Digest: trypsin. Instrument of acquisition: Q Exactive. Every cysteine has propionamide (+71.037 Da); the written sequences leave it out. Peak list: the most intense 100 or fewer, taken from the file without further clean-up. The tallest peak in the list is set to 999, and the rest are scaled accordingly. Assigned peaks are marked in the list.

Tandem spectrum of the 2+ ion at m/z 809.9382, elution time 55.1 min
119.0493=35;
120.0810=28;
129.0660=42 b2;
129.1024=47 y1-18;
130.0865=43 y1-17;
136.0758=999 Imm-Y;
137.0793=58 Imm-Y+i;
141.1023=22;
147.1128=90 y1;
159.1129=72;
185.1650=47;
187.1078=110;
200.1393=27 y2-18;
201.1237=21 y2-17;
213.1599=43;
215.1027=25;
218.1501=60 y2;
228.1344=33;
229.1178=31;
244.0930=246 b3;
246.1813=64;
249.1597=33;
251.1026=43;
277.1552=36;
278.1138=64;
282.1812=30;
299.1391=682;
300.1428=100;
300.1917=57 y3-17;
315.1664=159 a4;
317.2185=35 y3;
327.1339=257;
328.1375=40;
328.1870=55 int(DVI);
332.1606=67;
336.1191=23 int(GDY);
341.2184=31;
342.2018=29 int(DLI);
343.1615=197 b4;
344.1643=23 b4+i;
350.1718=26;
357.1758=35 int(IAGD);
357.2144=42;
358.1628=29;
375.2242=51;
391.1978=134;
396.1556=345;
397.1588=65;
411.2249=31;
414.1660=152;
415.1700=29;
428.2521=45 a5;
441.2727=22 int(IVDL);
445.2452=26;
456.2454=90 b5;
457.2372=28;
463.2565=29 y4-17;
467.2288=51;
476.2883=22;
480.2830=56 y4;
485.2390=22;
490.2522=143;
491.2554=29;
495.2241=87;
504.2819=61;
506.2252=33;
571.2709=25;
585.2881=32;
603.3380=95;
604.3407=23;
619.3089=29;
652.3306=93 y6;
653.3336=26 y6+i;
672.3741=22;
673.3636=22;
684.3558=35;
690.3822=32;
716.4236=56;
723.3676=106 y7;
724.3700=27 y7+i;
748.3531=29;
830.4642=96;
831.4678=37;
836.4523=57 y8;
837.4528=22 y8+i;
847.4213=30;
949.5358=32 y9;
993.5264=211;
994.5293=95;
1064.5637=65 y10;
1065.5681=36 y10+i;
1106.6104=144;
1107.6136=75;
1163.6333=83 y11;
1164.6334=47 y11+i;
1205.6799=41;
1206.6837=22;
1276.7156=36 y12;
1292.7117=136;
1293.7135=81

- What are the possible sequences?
  GADVIVDLIAGDYVAK, 0.99
Likely co-fragmented peptide: YYSVIYNLIDEVK, 2+, precursor 809.92. Ions: y2 246.1813; b2 327.1339; y3 375.2242; b3 414.1660; y4 490.2522; y5 603.3380; y6 716.4236; y7 830.4642; y8 993.5264; y9 1106.6104; y10 1205.6799; y11 1292.7117